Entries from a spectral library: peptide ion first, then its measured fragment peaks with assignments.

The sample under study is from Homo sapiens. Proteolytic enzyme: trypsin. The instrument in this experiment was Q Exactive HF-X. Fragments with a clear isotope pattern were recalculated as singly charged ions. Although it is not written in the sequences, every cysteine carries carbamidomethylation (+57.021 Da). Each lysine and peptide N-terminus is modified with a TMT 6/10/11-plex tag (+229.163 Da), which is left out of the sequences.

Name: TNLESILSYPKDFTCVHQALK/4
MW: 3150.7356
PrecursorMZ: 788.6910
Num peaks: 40
110.071 50 imm. H
120.081 22 imm. F
136.076 21 imm. Y
230.170 50 tag ion
248.180 12
376.275 56 y1
477.323 28
489.360 28 y2
560.397 53 y3
624.392 27
687.387 18 b4
688.455 33 y4
695.429 30
720.413 13
756.409 17 b5-H2O
766.467 28
774.418 32 b5
807.445 13
825.514 32 y5
879.551 12
887.504 23 b6
1008.593 11
1054.577 28
1069.603 11 b8-H2O
1087.620 11 b8
1123.599 14
1234.629 21
1252.641 28
1336.662 17
1364.661 16
1381.683 21
1820.020 17 b12
1903.070 13
2200.170 13
2207.257 29
2229.167 23
2328.238 13
2364.387 100
3134.717 13
3151.737 19 prec
Assignment confidence: 0.99